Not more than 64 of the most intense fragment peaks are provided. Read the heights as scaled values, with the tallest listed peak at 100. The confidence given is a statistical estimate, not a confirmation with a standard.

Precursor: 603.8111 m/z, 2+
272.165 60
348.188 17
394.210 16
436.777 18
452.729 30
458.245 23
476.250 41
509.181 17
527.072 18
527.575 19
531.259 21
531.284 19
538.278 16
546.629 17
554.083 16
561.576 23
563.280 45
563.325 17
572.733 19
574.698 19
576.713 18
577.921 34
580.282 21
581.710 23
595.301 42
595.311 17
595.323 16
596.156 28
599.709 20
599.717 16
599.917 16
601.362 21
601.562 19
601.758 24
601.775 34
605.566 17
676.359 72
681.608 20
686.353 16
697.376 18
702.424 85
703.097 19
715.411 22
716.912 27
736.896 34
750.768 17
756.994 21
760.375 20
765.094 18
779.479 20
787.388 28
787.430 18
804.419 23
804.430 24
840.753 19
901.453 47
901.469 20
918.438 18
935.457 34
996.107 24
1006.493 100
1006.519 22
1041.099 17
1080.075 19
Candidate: TVAMQISQKNS (secure, 99%)
PTMs: none
Calculated mass: 1205.6074 Da
Mass error: +0.2 ppm
Explained intensity: 32%
Cleavages seen: 7 of 10
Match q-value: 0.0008
Protein match: Aldehyde dehydrogenase, cytosolic 1 (Aldh1a7, O35945)
Location: 491-501
Precursor neutral mass: 1205.608 Da
Identified fragments:
y(9): 1006.493
y(6): 676.359
b(3): 272.165
y(5): 563.280
p-NH3++: 595.301
y(4): 476.250
y(8): 935.457
y(7)-NH3: 787.388
y(4)-H2O: 458.245
y(7): 804.419
b(5): 531.259
y(8)-NH3: 918.438
y(3): 348.188

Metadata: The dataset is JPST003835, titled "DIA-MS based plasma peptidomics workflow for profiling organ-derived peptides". Sample organism: Mus musculus. There was no protease digestion in this experiment. The instrument used was timsTOF HT.